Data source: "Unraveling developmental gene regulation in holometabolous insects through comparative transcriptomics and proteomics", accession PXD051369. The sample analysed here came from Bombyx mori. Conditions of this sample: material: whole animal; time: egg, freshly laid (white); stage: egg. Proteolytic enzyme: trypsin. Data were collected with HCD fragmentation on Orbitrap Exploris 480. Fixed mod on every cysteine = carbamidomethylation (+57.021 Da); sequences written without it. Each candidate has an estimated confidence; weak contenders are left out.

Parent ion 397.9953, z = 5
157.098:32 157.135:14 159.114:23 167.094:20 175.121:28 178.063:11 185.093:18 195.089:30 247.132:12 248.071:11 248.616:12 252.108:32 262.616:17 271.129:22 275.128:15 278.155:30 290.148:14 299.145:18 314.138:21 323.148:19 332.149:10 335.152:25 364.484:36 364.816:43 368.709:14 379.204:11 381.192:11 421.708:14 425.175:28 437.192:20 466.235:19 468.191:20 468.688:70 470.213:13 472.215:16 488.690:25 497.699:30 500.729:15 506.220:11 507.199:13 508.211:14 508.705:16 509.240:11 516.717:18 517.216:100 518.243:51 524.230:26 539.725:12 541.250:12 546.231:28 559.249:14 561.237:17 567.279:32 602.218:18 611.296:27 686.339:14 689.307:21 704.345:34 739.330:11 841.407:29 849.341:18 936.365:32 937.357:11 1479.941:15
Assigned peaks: 157.135: a2+; 278.155: y2+; 379.204: y3+; 466.235: y4+; 509.240: y9-H2O++; 518.243: y9++; 567.279: y5+; 611.296: y11++; 686.339: y6-H2O+; 704.345: y6+; 841.407: y7+
Rank 1: IANHNSQSVGHHHTSTMK
Estimated probability: 90%
Mods: none | Monoisotopic mass: 1984.9286 Da | Error: +5.8 ppm | Backbone bonds with an ion: 8 of 17 | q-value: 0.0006 | Protein: Vitelline membrane protein P90 (vmp90, R4I4E8) | Protein's organism: Bombyx mori | Residues the ladder does not order: I1-Q7, S8-V9, G10-H11, M17-K18